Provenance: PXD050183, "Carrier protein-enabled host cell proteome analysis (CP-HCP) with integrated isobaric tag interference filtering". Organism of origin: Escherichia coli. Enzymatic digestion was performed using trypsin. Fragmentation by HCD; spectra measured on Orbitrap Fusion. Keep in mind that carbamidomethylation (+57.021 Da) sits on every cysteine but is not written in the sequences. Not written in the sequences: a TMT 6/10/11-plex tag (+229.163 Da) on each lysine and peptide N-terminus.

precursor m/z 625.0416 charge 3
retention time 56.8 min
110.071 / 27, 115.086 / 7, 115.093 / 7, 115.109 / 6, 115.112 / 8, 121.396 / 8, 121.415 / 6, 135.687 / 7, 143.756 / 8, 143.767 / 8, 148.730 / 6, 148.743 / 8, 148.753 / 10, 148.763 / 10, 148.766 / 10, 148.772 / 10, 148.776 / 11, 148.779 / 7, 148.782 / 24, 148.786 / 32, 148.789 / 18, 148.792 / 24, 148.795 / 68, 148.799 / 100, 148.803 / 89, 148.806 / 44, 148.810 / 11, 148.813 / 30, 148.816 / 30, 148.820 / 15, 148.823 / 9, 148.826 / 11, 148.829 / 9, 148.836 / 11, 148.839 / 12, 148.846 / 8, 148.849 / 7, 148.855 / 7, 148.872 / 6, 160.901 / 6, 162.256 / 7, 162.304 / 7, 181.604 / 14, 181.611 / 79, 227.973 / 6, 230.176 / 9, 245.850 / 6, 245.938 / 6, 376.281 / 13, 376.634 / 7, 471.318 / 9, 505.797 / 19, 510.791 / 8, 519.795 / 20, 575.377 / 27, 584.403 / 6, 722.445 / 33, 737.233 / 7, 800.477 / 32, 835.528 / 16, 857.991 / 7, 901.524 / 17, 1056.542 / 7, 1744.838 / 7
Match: LQITDTHLFAQK
Certainty: confident
Theoretical neutral mass: 1872.0875 Da; Precursor mass error: +8.3 ppm; Cleavages seen: 8 of 11; Protein match: 3',5'-cyclic adenosine monophosphate phosphodiesterase CpdA (cpdA, P0AEW5); Organism: Escherichia coli; Neutral mass: 1872.103 Da; Cleavage: one end was not made by the enzyme; Order not fixed by the main ion series: L1-Q2, T4-D5, A10-Q11
Peaks accounted for: 110.071 immonium H, 376.281 y1, 471.318 b2, 510.791 b7-H2O²⁺, 519.795 b7²⁺, 575.377 y3, 584.403 b3, 722.445 y4, 800.477 b5, 835.528 y5, 901.524 b6